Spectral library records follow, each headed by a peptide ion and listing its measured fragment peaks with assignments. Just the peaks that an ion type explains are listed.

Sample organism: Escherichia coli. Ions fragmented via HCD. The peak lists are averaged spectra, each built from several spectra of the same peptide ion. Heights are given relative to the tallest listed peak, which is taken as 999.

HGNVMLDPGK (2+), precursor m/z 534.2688
MZ=129.102|INT=204 [y1-H2O]
MZ=130.087|INT=144 [y1-NH3]
MZ=147.113|INT=261 [y1]
MZ=155.081|INT=42 [internal-PG]
MZ=172.071|INT=34 [internal-GN]
MZ=186.124|INT=92 [y2-H2O]
MZ=187.107|INT=18 [y2-NH3]
MZ=195.088|INT=202 [b2]
MZ=204.134|INT=322 [y2]
MZ=214.118|INT=33 [internal-NV]
MZ=271.139|INT=42 [internal-GNV]
MZ=283.176|INT=48 [y3-H2O]
MZ=291.119|INT=94 [b3-H2O]
MZ=301.187|INT=999 [y3]
MZ=309.129|INT=123 [b3]
MZ=380.204|INT=65 [y7++]
MZ=408.199|INT=163 [b4]
MZ=416.211|INT=30 [y4]
MZ=511.243|INT=27 [a5]
MZ=525.755|INT=101 [parent-NH3++]
MZ=539.237|INT=93 [b5]
MZ=635.294|INT=19 [b6-NH3]
MZ=652.323|INT=50 [b6]
MZ=660.335|INT=20 [y6]
MZ=767.350|INT=251 [b7]
Certainty: confident, 99%

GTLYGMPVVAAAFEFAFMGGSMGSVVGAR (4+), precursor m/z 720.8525
MZ=199.146|INT=101 [internal-VV]
MZ=215.140|INT=320 [internal-TL]
MZ=226.120|INT=106 [internal-GSV-H2O]
MZ=228.136|INT=86 [internal-VGA]
MZ=244.131|INT=146 [internal-GSV]
MZ=254.152|INT=344 [b3-H2O]
MZ=303.180|INT=274 [y3]
MZ=402.249|INT=341 [y4]
MZ=438.273|INT=91 [internal-PVVAA]
MZ=501.317|INT=131 [y5]
MZ=588.349|INT=212 [y6]
MZ=605.282|INT=113 [b6-H2O]
MZ=623.287|INT=139 [b6]
MZ=645.372|INT=999 [y7]
MZ=776.412|INT=255 [y8]
MZ=801.407|INT=82 [b8-H2O]
MZ=819.415|INT=85 [b8]
MZ=863.441|INT=195 [y9]
MZ=902.464|INT=85 [y10-H2O]
MZ=920.471|INT=287 [y10]
MZ=959.479|INT=98 [y11-H2O]
MZ=977.487|INT=918 [y11]
MZ=1108.530|INT=295 [y12]
MZ=1255.600|INT=196 [y13]
Certainty: confident, 99%